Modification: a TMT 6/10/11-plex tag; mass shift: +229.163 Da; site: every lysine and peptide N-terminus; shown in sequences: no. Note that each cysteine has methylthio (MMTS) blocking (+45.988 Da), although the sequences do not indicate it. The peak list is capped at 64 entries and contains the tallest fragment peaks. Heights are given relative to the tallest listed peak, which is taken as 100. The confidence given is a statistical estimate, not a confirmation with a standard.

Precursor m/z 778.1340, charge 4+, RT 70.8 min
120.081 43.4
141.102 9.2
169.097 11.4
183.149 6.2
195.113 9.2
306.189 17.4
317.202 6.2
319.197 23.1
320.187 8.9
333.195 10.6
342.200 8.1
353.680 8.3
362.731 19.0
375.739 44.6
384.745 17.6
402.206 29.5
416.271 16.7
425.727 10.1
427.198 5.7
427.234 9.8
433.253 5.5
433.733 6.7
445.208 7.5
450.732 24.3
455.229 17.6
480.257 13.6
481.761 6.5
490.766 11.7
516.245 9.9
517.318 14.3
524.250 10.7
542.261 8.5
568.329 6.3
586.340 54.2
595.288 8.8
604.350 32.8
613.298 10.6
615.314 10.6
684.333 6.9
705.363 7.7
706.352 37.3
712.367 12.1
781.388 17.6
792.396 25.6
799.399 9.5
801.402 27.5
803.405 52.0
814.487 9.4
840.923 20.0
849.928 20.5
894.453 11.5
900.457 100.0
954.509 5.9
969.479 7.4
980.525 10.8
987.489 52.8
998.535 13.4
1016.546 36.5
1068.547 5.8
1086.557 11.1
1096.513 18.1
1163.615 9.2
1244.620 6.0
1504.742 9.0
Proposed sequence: SVTS[Phospho]PISDFPAPPPYSAVSPPPEAFSR 40%; or SVTSPIS[Phospho]DFPAPPPYSAVSPPPEAFSR 40%; or SVTSPISDFPAPPPYS[Phospho]AVSPPPEAFSR 15%
These differ only in where the modification sits.
Protein: Synaptopodin-2 (Synpo2, Q91YE8); Neutral mass: 3108.507 Da
Fragment annotation, assuming the first: {"120.081": "Imm-F", "141.102": "int PA-CO", "169.097": "int PA", "195.113": "int PP", "317.202": "b1+", "353.680": "y6++", "402.206": "y7++", "416.271": "b2+", "445.208": "int PPYS", "450.732": "y8++", "455.229": "int PPPY", "480.257": "y4+", "516.245": "int PPYSA", "517.318": "b3+", "542.261": "int PPPYS", "586.340": "b4-H3PO4+", "613.298": "int PPPYSA", "615.314": "int PPYSAV", "706.352": "y6+", "792.396": "y15-H2O++", "801.402": "y15++", "803.405": "y7+", "840.923": "y16-H2O++", "849.928": "y16++", "894.453": "b6+", "900.457": "y8+", "969.479": "y9-H2O+", "987.489": "y9+", "998.535": "b8-H3PO4+", "1068.547": "y10-H2O+", "1086.557": "y10+", "1096.513": "b8+", "1244.620": "y12+", "1504.742": "y14+"}

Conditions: The sample was prepared from Mus musculus. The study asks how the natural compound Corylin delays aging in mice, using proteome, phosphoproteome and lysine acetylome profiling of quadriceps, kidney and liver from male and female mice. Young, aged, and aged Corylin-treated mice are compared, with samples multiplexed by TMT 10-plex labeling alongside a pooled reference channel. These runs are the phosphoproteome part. The sample: strain: C57BL/6J; material: quadriceps muscle; extract: TiO2 phosphopeptide enrichment (acetyl-lysine flow-through); sex: male; mixed groups: young, aged, aged + Corylin, pooled reference. Cleavage enzyme: trypsin. Instrument: Orbitrap Fusion Lumos.